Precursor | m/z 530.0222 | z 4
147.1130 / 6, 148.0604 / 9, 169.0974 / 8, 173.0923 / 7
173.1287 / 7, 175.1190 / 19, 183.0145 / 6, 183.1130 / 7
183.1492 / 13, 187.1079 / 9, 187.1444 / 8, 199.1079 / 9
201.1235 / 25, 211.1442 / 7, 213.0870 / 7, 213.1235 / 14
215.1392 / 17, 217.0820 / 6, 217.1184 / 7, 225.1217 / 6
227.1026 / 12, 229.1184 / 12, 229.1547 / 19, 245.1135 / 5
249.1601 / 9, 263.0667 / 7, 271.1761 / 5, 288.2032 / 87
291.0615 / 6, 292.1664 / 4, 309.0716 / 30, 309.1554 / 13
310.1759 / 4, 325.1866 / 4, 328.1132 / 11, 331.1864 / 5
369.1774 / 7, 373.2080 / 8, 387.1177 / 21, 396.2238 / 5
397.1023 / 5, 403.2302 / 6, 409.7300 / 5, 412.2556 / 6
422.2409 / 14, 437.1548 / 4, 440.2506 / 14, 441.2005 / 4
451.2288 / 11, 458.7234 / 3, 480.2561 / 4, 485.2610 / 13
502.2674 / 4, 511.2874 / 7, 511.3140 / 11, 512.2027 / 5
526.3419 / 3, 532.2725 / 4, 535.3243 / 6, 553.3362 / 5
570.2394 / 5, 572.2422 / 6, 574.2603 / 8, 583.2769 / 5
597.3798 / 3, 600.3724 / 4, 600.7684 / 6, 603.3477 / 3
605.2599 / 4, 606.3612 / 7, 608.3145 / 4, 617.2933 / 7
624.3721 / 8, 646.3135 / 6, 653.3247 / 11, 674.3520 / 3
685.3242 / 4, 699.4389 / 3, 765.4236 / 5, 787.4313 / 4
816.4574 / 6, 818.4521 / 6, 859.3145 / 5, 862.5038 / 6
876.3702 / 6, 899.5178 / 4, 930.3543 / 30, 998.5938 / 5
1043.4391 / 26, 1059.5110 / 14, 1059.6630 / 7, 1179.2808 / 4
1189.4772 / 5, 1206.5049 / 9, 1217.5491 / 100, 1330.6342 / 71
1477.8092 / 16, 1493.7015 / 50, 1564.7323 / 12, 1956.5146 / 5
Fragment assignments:
175.12  y1 +R
288.20  y2 +L
403.23  y3 +D
532.27  y4 +E
646.31  y5 +N
876.37  y7 +DD
1217.55  y10 +ANR
1330.63  y11 +L
1493.70  y12 +Y
1564.73  y13 +A
211.14  b2 +LP
440.25  b5 +AGT
553.34  b6 +I
624.37  b7 +A
787.43  b8 +Y
271.18  y2-NH3
600.77  y10-NH3^2
422.24  b5-H2O
535.32  b6-H2O
606.36  b7-H2O
183.15  a2
412.26  a5
169.10  internal PA
187.14  internal TI-CO
201.12  internal DL-CO
215.14  internal TI
229.12  internal DL
511.29  internal PAGTIA
Suggested sequence: LPAGTIAYLANRDDNEDLR (confidence 0.99)
Chemical formula: C90H145N27O32; Cleavages seen: 12 of 18; Measured neutral mass: 2116.060 Da; Order not fixed by the main ion series: L1-P2, A3-T5, A10-R12

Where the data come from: Digestion protease: trypsin. Instrument: Q Exactive.